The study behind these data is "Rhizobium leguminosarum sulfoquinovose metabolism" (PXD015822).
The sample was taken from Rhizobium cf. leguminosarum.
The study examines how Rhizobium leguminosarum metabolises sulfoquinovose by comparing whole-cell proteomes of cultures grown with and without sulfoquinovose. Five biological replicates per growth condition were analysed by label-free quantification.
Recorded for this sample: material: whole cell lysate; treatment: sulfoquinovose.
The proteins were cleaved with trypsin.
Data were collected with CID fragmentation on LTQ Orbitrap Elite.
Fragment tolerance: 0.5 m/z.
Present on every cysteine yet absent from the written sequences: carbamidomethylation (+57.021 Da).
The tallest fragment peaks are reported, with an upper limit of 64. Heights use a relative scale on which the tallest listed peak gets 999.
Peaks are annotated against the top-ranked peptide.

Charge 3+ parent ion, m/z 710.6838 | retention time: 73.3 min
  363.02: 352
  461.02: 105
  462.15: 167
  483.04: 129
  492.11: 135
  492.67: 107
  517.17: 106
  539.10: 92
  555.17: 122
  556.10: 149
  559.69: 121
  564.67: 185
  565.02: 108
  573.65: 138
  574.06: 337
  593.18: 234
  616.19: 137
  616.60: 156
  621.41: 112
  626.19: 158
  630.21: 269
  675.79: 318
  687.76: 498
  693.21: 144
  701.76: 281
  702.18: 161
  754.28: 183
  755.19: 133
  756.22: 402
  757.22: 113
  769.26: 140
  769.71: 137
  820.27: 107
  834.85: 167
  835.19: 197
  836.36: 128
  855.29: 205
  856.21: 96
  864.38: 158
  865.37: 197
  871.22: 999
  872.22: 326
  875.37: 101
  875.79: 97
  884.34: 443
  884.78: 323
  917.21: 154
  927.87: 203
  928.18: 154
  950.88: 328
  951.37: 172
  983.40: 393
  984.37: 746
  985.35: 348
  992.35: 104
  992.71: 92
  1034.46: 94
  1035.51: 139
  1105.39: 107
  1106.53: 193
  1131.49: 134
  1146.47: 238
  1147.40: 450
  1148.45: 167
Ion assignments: 363.02 y3+ +SEK, 462.15 y4+ +V, 593.18 y5+ +M, 756.22 y6+ +Y, 871.22 y7+ +D, 984.37 y8+ +I, 1147.40 y9+ +Y, 950.88 y17++, 556.10 b5+, 855.29 b8+ +DLA, 983.40 b10+ +GA, 492.11 b10++, 1146.47 b11+ +Y, 573.65 b11++, 630.21 b12++ +I, 687.76 b13++ +D, 769.26 b14++ +Y, 834.85 b15++ +M, 884.34 b16++ +V, 927.87 b17++ +S, 992.35 b18++ +E, 621.41 b12-H2O++, 757.22 y6+ M+1, 856.21 b8+ M+1, 872.22 y7+ M+1, 985.35 y8+ M+1, 1148.45 y9+ M+1
Candidate peptides:
- TKPTQDLAGAYIDYMVSEK, firm, 99%
Modified residues: none
Calculated mass: 2129.0351 Da
Precursor error: -2.6 ppm
Matched intensity: 58%
Cleavages seen: 12 of 18
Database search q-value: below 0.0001
Neutral mass: 2129.030 Da
Residues whose order the peaks leave open: T1-K2, P3-Q5, D6-A8, G9-A10